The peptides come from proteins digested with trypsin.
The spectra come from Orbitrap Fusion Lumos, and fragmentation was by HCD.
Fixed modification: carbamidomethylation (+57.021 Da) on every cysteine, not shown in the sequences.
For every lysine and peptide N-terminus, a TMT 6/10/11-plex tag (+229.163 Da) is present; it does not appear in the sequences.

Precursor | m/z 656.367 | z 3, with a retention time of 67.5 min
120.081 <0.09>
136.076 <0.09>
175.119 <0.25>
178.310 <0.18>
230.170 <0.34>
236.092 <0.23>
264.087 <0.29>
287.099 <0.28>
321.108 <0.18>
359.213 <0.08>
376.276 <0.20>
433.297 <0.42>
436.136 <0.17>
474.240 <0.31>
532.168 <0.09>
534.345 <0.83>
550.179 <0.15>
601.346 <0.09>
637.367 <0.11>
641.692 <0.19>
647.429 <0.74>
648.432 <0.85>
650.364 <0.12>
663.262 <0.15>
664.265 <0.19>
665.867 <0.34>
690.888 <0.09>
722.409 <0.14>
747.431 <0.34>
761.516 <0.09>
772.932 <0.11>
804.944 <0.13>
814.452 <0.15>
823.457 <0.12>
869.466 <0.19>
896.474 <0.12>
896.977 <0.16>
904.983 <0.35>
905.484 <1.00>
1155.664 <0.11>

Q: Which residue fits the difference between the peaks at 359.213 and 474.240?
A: Spacing 115.027 -> aspartate (D), residue mass 115.027.

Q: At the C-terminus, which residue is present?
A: R = arginine.

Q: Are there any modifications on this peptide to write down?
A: No, there is none to report.

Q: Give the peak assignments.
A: 175.119 = y1+ +R, 637.367 = y5+, 690.888 = y10++, 747.431 = y11++ +L, 804.944 = y12++ +D, 359.213 = b1+ +E, 474.240 = b2+ +D, 601.346 = b7++, 665.867 = b8++ +E, 722.409 = b9++ +L, 772.932 = b10++ +T, 823.457 = b11++ +T, 814.452 = b11-H2O++, 650.364 = prec-H2O+++, 120.081 = imm F, 230.170 = intact tag

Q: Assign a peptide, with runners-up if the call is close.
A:
1. EDLAGKEELTTFR | 99%

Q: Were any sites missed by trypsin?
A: Cleavage did not occur after K6; the total is 1.

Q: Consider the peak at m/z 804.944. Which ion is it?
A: Ion y12++ is the peak at m/z 804.944: the last 12 residues (DLAGKEELTTFR), charge 2+.

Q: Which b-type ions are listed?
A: b1, b2, b7, b8, b9, b10 and b11.